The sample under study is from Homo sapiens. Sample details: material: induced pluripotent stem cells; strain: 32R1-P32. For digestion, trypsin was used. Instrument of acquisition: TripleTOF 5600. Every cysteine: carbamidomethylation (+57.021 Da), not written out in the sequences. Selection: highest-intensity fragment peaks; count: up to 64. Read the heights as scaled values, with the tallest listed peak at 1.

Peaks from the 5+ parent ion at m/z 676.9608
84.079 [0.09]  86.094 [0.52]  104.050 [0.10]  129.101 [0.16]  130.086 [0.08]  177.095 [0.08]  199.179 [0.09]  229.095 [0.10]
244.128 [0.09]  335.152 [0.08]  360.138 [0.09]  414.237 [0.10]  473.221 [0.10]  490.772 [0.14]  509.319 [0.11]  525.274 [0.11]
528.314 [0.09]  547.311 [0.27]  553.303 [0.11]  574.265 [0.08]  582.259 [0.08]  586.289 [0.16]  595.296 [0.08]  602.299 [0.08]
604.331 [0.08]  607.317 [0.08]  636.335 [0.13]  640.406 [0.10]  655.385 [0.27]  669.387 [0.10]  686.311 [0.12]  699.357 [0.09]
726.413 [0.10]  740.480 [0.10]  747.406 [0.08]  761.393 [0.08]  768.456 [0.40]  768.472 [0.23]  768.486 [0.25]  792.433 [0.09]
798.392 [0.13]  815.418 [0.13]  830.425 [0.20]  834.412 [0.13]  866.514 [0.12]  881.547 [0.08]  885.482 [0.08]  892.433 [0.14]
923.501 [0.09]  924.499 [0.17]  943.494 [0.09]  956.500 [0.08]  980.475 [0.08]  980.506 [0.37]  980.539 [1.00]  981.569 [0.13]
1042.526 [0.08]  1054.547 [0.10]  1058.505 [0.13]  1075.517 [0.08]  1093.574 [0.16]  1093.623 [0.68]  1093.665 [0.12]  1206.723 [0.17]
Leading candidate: KGLEEIVPNLEPEGRDLLMQLLQYDPSQR
Estimated probability: 0.60
Neutral mass: 3379.768 Da
Annotation: 86.09 -> imm. L/I | 104.05 -> imm. M | 490.77 -> b9++ | 547.31 -> b10++ | 602.30 -> y5 | 792.43 -> b21+++ | 866.51 -> b8 | 980.54 -> b9 | 1093.62 -> b10